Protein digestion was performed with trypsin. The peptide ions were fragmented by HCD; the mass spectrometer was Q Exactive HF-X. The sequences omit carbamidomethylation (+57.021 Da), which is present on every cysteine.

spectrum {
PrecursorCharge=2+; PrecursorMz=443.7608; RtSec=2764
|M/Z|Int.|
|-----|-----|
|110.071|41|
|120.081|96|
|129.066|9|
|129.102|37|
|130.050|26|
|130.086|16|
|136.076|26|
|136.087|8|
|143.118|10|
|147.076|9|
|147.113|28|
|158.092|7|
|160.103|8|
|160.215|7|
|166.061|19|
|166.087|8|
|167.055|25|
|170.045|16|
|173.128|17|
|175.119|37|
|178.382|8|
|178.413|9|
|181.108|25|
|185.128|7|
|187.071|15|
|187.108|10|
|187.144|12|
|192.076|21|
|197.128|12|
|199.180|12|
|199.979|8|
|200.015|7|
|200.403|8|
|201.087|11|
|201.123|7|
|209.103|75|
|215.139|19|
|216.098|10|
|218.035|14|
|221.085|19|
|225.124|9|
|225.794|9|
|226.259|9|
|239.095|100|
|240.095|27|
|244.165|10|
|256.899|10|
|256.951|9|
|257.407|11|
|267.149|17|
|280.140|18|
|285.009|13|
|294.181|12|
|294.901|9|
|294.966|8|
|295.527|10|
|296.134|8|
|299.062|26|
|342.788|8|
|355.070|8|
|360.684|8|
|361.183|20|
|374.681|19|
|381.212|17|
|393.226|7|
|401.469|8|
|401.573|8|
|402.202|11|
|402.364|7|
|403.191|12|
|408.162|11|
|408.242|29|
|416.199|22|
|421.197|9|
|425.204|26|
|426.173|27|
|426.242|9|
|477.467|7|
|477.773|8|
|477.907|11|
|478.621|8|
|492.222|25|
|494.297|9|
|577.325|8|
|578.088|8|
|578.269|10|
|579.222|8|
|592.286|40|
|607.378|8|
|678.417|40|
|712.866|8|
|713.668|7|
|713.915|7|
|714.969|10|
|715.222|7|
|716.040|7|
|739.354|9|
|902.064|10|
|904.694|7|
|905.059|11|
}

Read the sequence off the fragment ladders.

Precursor at m/z 443.7608 and 2+, hence neutral mass 885.507 Da.

y series | from C-terminus | start H2O + H+ (19.018):
y1 147.113: +128.095 = K
y2 294.181: +147.068 = F
y3 381.212: +87.031 = S
y4 494.297: +113.085 = L/I
y5 607.378: +113.081 = L/I
y6 678.417: +71.039 = A
MH+ - last y ion: 208.10 = a gap, perhaps A + H

b ladder, read from the N-terminal end, beginning with a proton (1.007):
b2 209.103: +208.096 = a gap, perhaps A + H
b3 280.140: +71.037 = A
b4 393.226: +113.086 = L/I

Reading, N- to C-terminus: [208.096]ALLSFK (unresolved stretches are given as masses). L stands for leucine or isoleucine, which have the same mass.

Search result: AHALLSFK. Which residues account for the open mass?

Gap 208.096 -> AH (208.096)
Total: 885.507 Da calculated, 885.507 Da from the precursor.

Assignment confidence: 99%
Peak labels:
* 147.113 = y(1) +K
* 294.181 = y(2) +F
* 381.212 = y(3) +S
* 494.297 = y(4) +L
* 607.378 = y(5) +L
* 678.417 = y(6) +A
* 408.242 = y(7)++ +H
* 209.103 = b(2) +AH
* 280.140 = b(3) +A
* 393.226 = b(4) +L
* 129.102 = y(1)-H2O
* 130.086 = y(1)-NH3
* 181.108 = a(2)
* 110.071 = imm(H)
* 120.081 = imm(F)